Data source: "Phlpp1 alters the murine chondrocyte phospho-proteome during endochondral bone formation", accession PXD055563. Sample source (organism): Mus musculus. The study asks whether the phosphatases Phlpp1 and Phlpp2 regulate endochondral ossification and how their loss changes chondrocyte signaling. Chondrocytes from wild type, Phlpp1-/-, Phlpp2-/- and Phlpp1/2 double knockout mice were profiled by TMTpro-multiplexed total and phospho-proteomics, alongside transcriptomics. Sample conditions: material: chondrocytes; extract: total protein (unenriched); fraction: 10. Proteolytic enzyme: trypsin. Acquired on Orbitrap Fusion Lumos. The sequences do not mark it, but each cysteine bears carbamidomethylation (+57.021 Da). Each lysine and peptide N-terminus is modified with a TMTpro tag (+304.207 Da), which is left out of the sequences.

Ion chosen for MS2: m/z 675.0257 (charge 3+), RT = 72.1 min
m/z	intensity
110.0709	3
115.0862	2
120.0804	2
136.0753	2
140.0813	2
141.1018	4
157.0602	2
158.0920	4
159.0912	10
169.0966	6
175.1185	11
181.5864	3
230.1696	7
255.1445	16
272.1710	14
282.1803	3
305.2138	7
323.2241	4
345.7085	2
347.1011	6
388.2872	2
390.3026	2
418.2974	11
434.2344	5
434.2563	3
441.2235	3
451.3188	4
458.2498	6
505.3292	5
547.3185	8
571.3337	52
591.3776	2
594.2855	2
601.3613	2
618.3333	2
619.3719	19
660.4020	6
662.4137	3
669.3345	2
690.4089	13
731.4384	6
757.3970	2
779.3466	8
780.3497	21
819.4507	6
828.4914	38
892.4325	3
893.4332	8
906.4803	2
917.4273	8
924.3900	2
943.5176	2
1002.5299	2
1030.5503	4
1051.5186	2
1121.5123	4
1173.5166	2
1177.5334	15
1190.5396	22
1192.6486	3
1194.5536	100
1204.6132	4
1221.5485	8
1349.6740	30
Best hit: LSNAESSSDPAILSTAR [99%]
Molecular formula: C78[13C]7H144N22[15N]2O32 | Taxon: Mus musculus | Order not fixed by the main ion series: S14-A16
Assigned peaks:
mz,ion
175.1185,y1+
434.2344,y4+
547.3185,y5+
660.4020,y6+
731.4384,y7+
828.4914,y8+
943.5176,y9+
1030.5503,y10+
1204.6132,y12+
418.2974,b1+
505.3292,b2+
619.3719,b3+
690.4089,b4+
819.4507,b5+
906.4803,b6+
158.0920,y1-NH3+
601.3613,b3-H2O+
390.3026,a1+
591.3776,a3+
662.4137,a4+
282.1803,internal PAI
305.2138,whole tag